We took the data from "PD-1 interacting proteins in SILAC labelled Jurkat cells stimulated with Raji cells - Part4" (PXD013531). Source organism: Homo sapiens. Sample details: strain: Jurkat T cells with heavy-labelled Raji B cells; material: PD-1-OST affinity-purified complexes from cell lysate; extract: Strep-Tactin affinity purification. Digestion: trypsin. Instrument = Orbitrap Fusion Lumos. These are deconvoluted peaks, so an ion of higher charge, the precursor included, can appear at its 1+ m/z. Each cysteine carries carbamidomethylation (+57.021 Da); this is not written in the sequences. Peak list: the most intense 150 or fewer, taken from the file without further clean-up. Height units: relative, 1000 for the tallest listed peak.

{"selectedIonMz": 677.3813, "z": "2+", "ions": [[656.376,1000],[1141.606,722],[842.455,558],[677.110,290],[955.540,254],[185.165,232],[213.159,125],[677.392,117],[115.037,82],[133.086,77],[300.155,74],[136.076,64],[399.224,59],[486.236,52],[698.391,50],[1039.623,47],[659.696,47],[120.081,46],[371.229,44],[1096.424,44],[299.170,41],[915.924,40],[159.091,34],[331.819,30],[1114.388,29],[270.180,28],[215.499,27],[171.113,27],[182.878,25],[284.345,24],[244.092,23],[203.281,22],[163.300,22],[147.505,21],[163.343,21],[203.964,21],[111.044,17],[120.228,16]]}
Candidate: VLGELWPLFGGR[Label:13C(6)15N(4)], 99%
Precursor error: +0.0 ppm; Intensity explained: 75%; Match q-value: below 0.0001; Protein match: ATP-binding cassette sub-family D member 3 (ABCD3, P28288); Protein positions: 485-496; Protein's organism: Homo sapiens; Neutral mass: 1352.748 Da; Order taken from the database: V1-L2, P7-F9, G10-R12
Matched peaks: 120.081 imm(F); 159.091 imm(W); 171.113 int LG; 185.165 a2; 213.159 b2; 270.180 b3; 299.170 y3; 300.155 int LGE; 371.229 a4; 399.224 b4; 486.236 int GELW; 656.376 y6; 698.391 b6; 842.455 y7; 955.540 y8; 1141.606 y10